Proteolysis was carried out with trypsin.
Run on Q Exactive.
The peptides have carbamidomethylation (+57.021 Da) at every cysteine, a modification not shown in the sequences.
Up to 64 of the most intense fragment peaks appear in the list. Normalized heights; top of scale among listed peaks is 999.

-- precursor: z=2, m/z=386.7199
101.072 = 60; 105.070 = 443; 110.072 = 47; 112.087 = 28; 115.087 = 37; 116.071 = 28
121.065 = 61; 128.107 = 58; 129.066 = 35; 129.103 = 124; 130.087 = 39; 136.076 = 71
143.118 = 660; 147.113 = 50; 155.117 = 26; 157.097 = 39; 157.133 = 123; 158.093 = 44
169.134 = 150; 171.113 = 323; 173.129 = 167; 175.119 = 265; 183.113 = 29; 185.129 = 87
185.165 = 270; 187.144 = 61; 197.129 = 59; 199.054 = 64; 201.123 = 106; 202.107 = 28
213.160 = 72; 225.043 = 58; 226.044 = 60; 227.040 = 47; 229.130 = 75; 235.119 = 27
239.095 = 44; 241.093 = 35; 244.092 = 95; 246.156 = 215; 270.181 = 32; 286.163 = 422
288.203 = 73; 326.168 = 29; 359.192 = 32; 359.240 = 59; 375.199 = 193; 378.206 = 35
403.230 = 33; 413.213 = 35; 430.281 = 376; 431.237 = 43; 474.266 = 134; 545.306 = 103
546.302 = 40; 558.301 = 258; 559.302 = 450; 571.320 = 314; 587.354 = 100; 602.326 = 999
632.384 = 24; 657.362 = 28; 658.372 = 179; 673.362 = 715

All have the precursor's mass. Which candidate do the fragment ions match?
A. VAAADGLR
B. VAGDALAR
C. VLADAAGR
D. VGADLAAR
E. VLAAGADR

Candidate B. Matched b and y ions by option: 5 for A, 8 for B, 3 for C, 6 for D and 3 for E.

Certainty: very high
Ion assignments:
mz,ion
602.326,y6
673.362,y7
143.118,a2
430.281,y4
171.113,b2
175.119,y1
246.156,y2
157.133,int(AL-CO)
545.306,y5
244.092,int(AGD)
185.129,int(AL)
229.130,y2-NH3
101.072,int(AG-CO)
359.240,y3
158.093,y1-NH3
129.066,int(AG)
378.206,precursor-NH3²⁺
112.087,Imm-R-NH3